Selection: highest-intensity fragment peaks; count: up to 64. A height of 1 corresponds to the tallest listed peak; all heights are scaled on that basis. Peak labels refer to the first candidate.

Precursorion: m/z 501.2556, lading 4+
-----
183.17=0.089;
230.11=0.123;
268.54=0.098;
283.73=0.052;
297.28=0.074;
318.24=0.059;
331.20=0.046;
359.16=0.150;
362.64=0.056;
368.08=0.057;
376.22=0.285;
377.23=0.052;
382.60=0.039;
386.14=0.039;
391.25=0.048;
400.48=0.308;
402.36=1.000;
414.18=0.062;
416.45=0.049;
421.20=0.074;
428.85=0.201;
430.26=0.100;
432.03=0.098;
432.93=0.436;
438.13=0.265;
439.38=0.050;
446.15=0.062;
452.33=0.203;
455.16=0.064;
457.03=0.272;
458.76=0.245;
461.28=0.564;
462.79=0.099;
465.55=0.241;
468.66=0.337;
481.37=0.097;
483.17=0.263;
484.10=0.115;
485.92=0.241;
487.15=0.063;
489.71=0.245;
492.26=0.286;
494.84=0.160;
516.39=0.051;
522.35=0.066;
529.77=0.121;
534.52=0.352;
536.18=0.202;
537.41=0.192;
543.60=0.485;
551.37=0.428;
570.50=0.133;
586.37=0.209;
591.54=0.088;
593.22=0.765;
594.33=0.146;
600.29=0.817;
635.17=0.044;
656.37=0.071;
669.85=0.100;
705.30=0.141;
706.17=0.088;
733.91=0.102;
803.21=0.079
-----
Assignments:
m/z 402.36: y5++
m/z 600.29: b8++
m/z 593.22: y3+
m/z 543.60: b7++
m/z 432.93: b9+++
m/z 551.37: b8-H3PO4++
m/z 400.48: b8+++ or b9-H3PO4+++
m/z 376.22: y1+
m/z 438.13: b2+
m/z 489.71: b11+++ or y11-H3PO4+++
m/z 458.76: y6++
m/z 536.18: y2+
m/z 494.84: b7-H3PO4++
m/z 359.16: y1-NH3+
m/z 594.33: y3+ isotope
m/z 705.30: b10++ or a4+
m/z 733.91: b11++ or y11-H3PO4++
m/z 669.85: y10-H3PO4++
m/z 803.21: y5+
m/z 297.28: y3++
m/z 656.37: b10-H3PO4++
m/z 318.24: b4-H3PO4++
m/z 283.73: b3++
m/z 377.23: y1+ isotope
m/z 382.60: b5-H3PO4++
Best match: (+229.16)-AHQS(+79.97)ESHLPIGC(+57.02)K(+229.16) (confidence 85%) / (+229.16)-AHQSES(+79.97)HLPIGC(+57.02)K(+229.16) (confidence 15%)
Monoisotopic mass: 2000.9909 Da; Explained intensity: 55%; Bond coverage: 8 of 12; Protein match: Breast cancer anti-estrogen resistance protein 3 homolog (Bcar3, Q9QZK2); Observed mass: 2000.993 Da; Stretches of unproven order: A1-H2, S4-H7

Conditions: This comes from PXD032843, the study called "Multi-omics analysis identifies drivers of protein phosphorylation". Sample origin: Mus musculus. Conditions of this sample: strain: Collaborative Cross strains (mixed in multiplex); material: liver; treatment: fasted 6 hours; extract: Fe-NTA phosphopeptide enrichment; multiplexed samples: male and female mice of 58 Collaborative Cross strains plus pooled reference. For digestion, trypsin was used. Method used for fragmentation: CID. Expect fragment mass errors of up to 0.5 m/z.